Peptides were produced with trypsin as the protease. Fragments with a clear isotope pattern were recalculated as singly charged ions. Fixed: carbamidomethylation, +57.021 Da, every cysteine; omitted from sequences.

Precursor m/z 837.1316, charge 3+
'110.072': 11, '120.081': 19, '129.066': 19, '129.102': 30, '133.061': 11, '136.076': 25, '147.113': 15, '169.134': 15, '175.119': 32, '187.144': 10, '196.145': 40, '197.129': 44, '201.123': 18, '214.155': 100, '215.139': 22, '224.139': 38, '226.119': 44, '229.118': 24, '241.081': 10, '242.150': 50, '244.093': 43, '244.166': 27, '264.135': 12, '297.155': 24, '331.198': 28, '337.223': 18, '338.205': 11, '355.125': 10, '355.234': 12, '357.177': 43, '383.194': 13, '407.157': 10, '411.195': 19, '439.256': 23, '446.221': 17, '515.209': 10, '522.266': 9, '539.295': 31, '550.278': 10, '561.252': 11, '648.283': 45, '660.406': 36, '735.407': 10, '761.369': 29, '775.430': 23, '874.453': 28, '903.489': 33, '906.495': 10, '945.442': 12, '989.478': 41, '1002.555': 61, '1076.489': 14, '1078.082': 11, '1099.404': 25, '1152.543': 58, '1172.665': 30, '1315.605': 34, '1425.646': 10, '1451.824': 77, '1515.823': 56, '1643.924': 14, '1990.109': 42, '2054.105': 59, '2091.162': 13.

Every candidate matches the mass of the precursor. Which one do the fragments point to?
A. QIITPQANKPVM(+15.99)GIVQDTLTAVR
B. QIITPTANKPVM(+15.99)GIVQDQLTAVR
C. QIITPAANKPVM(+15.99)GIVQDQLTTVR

Answer A: QIITPQANKPVM(+15.99)GIVQDTLTAVR.

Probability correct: 0.99
Assignments:
214.155,a2+
1451.824,y14-CH4SO+
1002.555,y9+
2054.105,y19+
1515.823,y14+
242.150,b2+
1990.109,y19-CH4SO+
224.139,b2-H2O+
660.406,y6+
903.489,y8+
175.119,y1+
539.295,internal PQANK
1172.665,y11+
297.155,internal PQA
775.430,y7+
439.256,b4-NH3+
337.223,b3-H2O+
1643.924,y15+
2091.162,y20-CH4SO+
355.234,b3+
1078.082,y20++
338.205,b3-NH3+
735.407,b7-NH3+
906.495,y17-NH3++